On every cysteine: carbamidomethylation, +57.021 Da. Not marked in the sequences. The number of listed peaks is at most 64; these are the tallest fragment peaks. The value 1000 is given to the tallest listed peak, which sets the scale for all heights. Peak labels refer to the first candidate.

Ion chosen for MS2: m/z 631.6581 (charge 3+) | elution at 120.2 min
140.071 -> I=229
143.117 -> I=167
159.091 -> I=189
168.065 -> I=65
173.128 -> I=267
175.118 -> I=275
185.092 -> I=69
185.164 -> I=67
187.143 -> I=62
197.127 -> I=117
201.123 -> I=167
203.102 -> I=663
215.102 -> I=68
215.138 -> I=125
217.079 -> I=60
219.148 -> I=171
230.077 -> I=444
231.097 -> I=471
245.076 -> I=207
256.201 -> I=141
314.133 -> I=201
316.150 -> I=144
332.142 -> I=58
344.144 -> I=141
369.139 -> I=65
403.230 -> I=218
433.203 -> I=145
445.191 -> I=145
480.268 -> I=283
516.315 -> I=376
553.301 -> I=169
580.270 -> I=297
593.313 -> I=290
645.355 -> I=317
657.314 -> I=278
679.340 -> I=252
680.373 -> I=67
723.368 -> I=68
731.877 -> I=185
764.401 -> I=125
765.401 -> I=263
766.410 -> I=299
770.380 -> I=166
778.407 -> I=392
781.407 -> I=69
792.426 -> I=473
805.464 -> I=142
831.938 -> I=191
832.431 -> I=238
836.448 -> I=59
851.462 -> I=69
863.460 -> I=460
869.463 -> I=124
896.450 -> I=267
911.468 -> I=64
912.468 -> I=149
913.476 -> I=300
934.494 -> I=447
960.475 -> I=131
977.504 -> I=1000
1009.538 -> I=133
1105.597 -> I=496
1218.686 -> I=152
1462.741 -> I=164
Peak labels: 175.118 is y1 | 403.230 is y3 | 516.315 is y4 | 645.355 is y5 | 792.426 is y6 | 863.460 is y7 | 977.504 is y8 | 1105.597 is y9 | 553.301 is y9++ | 1218.686 is y10 | 1462.741 is y12 | 731.877 is y12++ | 781.407 is y13++ | 831.938 is y14++ | 896.450 is y15++ | 231.097 is b2 | 332.142 is b3 | 960.475 is y8-NH3 | 723.368 is y12-NH3++ | 314.133 is b3-H2O | 203.102 is a2 | 173.128 is int(TV-CO) | 201.123 is int(TV) | 215.102 is int(VD) | 217.079 is int(DE-CO) | 245.076 is int(DE) | 316.150 is int(TVD) | 344.144 is int(VDE) | 445.191 is int(ETVD)
Top hit: TETVDELKNAFELVER (0.99)
PTMs: none
Formula: C82H133N21O30
Explained intensity: 54%
Backbone bonds with an ion: 13 of 15
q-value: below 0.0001
Measured neutral mass: 1891.952 Da
Residues whose order the peaks leave open: D5-E6, V14-E15
Probable second peptide in the scan: DNVGVVVFGNDK [z=2] - 230.077 is b2 | 433.203 is y4 | 580.270 is y5 | 679.340 is y6 | 778.407 is y7 | 934.494 is y9

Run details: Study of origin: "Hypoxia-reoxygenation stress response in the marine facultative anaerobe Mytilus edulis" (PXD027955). The biological material was derived from Mytilus edulis. Sample details: material: digestive gland mitochondria; extract: phosphoprotein enrichment; treatment: hypoxia-reoxygenation (10 min anoxia, 15 min reoxygenation). Digestion: trypsin. The spectra were recorded on Q Exactive.